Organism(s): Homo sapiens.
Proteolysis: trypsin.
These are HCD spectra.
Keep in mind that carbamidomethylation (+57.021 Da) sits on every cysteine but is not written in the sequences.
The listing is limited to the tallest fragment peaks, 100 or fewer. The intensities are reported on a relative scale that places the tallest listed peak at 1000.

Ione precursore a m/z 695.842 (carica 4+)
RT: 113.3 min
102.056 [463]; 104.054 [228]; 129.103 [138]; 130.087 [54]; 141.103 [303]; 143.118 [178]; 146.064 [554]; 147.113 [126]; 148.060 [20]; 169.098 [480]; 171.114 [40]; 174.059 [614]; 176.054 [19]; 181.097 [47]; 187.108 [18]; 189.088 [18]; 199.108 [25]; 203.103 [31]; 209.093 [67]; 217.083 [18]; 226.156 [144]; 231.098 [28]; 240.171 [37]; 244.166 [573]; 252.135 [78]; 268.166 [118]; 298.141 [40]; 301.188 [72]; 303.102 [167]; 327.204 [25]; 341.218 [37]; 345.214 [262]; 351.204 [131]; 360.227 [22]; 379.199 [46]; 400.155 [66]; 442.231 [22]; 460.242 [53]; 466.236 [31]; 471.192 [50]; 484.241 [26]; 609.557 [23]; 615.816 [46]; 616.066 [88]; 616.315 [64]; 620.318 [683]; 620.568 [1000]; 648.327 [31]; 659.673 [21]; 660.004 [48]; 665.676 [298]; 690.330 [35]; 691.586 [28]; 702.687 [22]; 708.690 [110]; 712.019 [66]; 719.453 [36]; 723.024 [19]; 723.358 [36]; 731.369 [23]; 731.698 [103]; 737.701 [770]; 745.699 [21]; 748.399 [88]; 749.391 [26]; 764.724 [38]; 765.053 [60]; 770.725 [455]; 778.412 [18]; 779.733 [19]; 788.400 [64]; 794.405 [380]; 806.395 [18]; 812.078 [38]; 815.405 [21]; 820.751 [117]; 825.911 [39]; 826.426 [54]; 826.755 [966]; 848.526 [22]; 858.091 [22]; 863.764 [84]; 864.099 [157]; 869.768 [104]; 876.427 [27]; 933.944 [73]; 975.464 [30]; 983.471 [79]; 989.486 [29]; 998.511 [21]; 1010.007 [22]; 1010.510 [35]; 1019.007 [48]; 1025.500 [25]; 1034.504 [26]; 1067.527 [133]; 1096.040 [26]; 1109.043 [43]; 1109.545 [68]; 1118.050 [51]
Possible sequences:
* [+42.0106]-MEPAVSEPMRDQVARTHLTEDTPK, probability 0.99
PTMs: acetylation on the N-terminus
Formula: C116H190N34O41S2
Theoretical neutral mass: 2779.3269 Da
Intensity explained: 78%
Source protein: Sterol-4-alpha-carboxylate 3-dehydrogenase, decarboxylating (NSDHL, Q15738)
Location: 1-24
Protein's organism: Homo sapiens
Order not shown by the fragments: P8-D11, Q12-L18, T19-E20
Peak identities: 620.568 [y22++++ isotope] | 826.755 [y22+++] | 737.701 [y19+++] | 620.318 [y22++++] | 174.059 [b1+] | 244.166 [y2+] | 146.064 [a1+] | 169.098 [internal-PA] | 102.056 [imm E] | 770.725 [y20+++] | 794.405 [y21+++] | 141.103 [internal-PA-CO] | 665.676 [y17+++] | 345.214 [y3+] | 104.054 [imm M] | 143.118 [internal-AV-CO] | 303.102 [b2+] | 226.156 [y2-H2O+] | 129.103 [y1-H2O+] | 147.113 [y1+] | 268.166 [internal-PAV] | 708.690 [y18+++] | 869.768 [y23+++] | 748.399 [y13++] | 400.155 [b3+] | 130.087 [y1-NH3+] | 460.242 [y4+] | 471.192 [b4+] | 181.097 [internal-TP-H2O] | 298.141 [internal-EPA] | 171.114 [internal-AV] | 690.330 [y6+] | 203.103 [internal-TE-CO] | 231.098 [internal-TE] | 691.586 [precursor-NH3++++] | 484.241 [internal-PAVSE] | 327.204 [y3-H2O+] | 199.108 [internal-TP] | 442.231 [y4-H2O+] | 187.108 [internal-VS] | 217.083 [internal-SE] | 189.088 [internal-SE-CO]